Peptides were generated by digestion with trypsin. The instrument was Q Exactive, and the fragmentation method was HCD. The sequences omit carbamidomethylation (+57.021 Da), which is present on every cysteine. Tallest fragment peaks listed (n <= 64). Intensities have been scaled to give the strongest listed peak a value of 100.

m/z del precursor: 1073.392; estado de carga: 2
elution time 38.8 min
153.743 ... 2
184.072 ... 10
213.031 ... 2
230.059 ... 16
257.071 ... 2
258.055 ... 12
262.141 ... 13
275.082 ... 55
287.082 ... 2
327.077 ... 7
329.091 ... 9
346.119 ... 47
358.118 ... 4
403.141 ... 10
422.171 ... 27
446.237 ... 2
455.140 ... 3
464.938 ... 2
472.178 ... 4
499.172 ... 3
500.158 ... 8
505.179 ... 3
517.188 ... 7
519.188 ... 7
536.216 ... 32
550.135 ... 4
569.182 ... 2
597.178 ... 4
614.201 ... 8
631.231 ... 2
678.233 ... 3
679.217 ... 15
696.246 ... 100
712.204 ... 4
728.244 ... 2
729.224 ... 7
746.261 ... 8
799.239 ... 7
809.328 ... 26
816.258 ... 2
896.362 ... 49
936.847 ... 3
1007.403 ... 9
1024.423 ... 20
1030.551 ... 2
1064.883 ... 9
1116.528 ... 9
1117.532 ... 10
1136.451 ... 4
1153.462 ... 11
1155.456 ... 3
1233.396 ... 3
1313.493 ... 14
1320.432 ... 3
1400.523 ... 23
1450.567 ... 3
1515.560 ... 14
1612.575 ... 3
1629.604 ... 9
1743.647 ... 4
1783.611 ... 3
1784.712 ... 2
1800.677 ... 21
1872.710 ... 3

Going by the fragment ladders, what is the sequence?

The uncharged mass of the precursor at m/z 1073.392 (2+) is 2144.769 Da.

y ions read from the C-terminal end; the starting point is water plus a proton (19.018):
y2 262.141: +243.123 = tentatively D + K, or R + S, order unknown
y3 422.171: +160.030 = C(+57.02)
y4 536.216: +114.045 = N
y5 696.246: +160.030 = C(+57.02)
y6 809.328: +113.082 = L/I
y7 896.362: +87.034 = S
y8 1024.423: +128.061 = Q
y9 1153.462: +129.039 = E
y10 1313.493: +160.031 = C(+57.02)
y11 1400.523: +87.030 = S
y12 1515.560: +115.037 = D
y13 1629.604: +114.044 = N
y14 1743.647: +114.043 = N
y15 1800.677: +57.030 = G
How far from the last y ion to MH+? 345.10 = a gap, not read here

From a start of one proton (1.007), the b ions read from the N-terminal end:
b2 275.082: +274.075 = tentatively C(+57.02) + N, order unknown
b3 346.119: +71.037 = A
b4 403.141: +57.022 = G
b5 517.188: +114.047 = N
b6 631.231: +114.043 = N
b7 746.261: +115.030 = D

Partial sequence: <274.075>AGNNDSCEQSLCNC<243.123>. Each L may be isoleucine.

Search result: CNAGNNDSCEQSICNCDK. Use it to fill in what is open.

274.075 Da is C(+57.02)N, whose residues add up to 274.074.
243.123 Da is DK, whose residues add up to 243.122.
The peptide's calculated mass is 2144.762 Da.

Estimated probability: 0.99
Labelled peaks: 257.071 b2-H2O; 258.055 b2-NH3; 262.141 y2; 275.082 b2; 329.091 b3-NH3; 346.119 b3; 403.141 b4; 422.171 y3; 499.172 b5-H2O; 500.158 b5-NH3; 517.188 b5; 519.188 y4-NH3; 536.216 y4; 614.201 b6-NH3; 631.231 b6; 678.233 y5-H2O; 679.217 y5-NH3; 696.246 y5; 728.244 b7-H2O; 729.224 b7-NH3; 746.261 b7; 809.328 y6; 816.258 b8-NH3; 896.362 y7; 1007.403 y8-NH3; 1024.423 y8; 1064.883 parent-NH3++; 1136.451 y9-NH3; 1153.462 y9; 1233.396 b11-NH3; 1313.493 y10; 1320.432 b12-NH3; 1400.523 y11; 1515.560 y12; 1612.575 y13-NH3; 1629.604 y13; 1743.647 y14; 1800.677 y15